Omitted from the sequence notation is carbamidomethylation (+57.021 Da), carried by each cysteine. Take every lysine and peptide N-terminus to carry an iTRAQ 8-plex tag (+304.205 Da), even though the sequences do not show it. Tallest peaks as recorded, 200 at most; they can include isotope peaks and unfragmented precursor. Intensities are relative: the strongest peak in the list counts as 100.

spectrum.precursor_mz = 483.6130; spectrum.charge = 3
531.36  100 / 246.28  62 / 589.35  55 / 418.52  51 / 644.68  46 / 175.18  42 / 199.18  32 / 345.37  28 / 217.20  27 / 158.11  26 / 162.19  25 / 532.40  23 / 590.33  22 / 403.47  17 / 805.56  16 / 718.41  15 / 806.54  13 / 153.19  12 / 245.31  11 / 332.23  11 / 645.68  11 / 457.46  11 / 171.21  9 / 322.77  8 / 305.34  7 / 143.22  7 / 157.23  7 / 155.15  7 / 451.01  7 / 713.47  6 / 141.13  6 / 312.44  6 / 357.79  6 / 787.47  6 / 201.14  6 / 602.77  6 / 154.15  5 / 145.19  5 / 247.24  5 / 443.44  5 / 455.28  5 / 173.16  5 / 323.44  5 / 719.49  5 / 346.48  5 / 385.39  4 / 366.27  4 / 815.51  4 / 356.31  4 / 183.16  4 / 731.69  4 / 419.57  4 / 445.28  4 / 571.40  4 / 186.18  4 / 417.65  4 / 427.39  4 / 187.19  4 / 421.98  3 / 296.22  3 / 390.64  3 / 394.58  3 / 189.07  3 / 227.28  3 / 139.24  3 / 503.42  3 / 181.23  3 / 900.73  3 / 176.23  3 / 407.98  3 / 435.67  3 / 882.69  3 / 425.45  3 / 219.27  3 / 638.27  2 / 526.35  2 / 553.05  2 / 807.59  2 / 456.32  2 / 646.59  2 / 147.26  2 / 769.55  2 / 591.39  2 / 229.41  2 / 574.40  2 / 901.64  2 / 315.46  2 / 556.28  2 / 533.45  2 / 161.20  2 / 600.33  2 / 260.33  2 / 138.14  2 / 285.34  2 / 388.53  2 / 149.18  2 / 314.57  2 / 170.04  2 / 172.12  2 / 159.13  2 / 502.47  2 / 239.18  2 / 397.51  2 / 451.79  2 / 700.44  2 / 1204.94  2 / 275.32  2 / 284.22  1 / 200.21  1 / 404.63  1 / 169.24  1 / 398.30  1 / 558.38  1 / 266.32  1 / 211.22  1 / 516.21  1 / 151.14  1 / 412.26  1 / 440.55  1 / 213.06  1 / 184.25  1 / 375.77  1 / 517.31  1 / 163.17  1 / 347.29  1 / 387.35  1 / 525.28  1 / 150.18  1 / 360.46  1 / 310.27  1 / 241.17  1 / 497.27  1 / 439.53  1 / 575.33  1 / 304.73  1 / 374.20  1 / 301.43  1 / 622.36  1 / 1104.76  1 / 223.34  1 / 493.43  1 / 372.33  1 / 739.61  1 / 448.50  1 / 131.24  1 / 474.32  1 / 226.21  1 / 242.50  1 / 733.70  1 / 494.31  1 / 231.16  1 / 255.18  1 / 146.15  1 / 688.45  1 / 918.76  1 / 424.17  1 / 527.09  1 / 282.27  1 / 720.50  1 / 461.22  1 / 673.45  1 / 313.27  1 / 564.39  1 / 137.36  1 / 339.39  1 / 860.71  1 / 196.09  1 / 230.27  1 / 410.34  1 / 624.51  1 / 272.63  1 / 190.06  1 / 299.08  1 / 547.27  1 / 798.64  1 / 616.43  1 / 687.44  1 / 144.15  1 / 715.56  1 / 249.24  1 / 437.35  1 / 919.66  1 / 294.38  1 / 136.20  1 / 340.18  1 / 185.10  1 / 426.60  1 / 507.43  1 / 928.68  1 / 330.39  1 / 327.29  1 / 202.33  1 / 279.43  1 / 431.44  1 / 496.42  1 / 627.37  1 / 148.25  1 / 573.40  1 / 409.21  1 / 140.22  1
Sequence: LLLSEDEVAR (very strong, 99%)
PTMs: only the fixed ones | Calculated monoisotopic mass: 1447.8189 Da | Explained intensity: 53% | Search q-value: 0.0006 | Source protein: Phosphopantothenate--cysteine ligase (Ppcs, D4A6X7) | Location: 278-287 | Observed mass: 1447.817 Da | Residues whose order the peaks leave open: D6-E7
Fragment matches: 157.23 = y1-H2O, 158.11 = y1-NH3, 175.18 = y1, 246.28 = y2, 345.37 = y3, 403.47 = y7++, 418.52 = b1, 419.57 = b1 isotope, 457.46 = y4-NH3, 503.42 = a2, 531.36 = b2, 532.40 = b2 isotope, 589.35 = y5, 590.33 = y5 isotope, 644.68 = b3, 645.68 = b3 isotope, 718.41 = y6, 719.49 = y6 isotope, 731.69 = b4, 805.56 = y7

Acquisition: This one is from Rattus rattus. Experimental condition: material: INS-1E insulinoma cells; strain: INS-1E. Proteolysis: trypsin. Data were collected with CID fragmentation on LTQ Orbitrap Velos. Expect fragment mass errors of up to 0.5 m/z.